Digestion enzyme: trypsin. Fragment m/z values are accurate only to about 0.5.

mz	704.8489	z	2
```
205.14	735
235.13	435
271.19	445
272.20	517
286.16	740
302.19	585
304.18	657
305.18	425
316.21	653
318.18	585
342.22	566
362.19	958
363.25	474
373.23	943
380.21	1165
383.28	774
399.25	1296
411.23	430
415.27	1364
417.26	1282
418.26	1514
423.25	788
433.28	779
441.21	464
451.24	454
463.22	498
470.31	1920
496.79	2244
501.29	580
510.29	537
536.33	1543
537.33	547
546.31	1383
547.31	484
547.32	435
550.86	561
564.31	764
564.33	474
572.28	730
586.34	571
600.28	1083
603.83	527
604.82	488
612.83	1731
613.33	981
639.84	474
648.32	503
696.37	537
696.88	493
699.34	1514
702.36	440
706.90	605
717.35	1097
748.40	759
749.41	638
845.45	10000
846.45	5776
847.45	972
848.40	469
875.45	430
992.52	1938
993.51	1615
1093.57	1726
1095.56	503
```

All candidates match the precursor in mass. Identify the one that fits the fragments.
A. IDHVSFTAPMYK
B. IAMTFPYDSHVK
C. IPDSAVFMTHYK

B fits best. Matched b and y ions by option: 3 for A, 14 for B and 3 for C.

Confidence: secure, 99%
Peak assignments:
b(3): 316.21
y(3): 383.28
b(4)-18: 399.25
b(4): 417.26
y(7)(2+): 423.25
y(4): 470.31
y(8)(2+): 496.79
a(5): 536.33
b(5)-18: 546.31
b(5): 564.31
y(10)(2+): 612.83
y(11)(2+): 648.32
y(6): 748.40
y(7): 845.45
y(7) 13C: 846.45
y(8): 992.52
y(9): 1093.57